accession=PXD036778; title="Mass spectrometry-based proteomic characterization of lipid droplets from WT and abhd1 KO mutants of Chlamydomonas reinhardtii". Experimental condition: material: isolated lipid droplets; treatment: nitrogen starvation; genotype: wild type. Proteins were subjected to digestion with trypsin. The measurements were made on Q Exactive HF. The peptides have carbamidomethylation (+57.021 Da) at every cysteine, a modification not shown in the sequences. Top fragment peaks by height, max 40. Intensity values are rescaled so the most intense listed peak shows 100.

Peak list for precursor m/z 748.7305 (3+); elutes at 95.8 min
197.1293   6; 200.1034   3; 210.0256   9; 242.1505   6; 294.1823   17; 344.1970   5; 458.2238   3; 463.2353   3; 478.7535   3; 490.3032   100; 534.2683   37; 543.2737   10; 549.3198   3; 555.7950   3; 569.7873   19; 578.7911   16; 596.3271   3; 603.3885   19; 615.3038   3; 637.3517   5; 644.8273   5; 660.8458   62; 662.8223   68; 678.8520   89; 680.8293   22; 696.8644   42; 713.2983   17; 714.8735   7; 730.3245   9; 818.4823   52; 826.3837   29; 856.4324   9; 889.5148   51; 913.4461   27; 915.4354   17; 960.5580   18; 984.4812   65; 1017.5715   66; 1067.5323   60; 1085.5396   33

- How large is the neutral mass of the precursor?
  From (m/z − 1.00728) × 3 we get 2243.170 Da.

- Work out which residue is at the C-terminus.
  Lysine (K).

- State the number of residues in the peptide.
  It contains 24 residues.

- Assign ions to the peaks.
  y3^2+ = 197.13; int(AAG) = 200.10; b3 = 242.15; y2 = 294.18; int(PVF) = 344.20; y4 = 490.30; b12-H2O^2+ = 534.27; b12^2+ = 543.27; b6 = 549.32; b13-H2O^2+ = 569.79; b13^2+ = 578.79; y5 = 603.39; y16-NH3^2+ = 714.87; y7 = 818.48; b9 = 856.43; y8 = 889.51; b10 = 913.45; y9 = 960.56; b11 = 984.48; y10 = 1017.57; b12-H2O = 1067.53; b12 = 1085.54

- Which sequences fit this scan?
  AAVIGHSYGGATAAGAASQLPVFK (confidence 99%)

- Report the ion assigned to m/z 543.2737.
  mz=543.2737; ion=b12^2+; description=the first 12 residues (AAVIGHSYGGAT), charge 2+

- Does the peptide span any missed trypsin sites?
  Count: 0.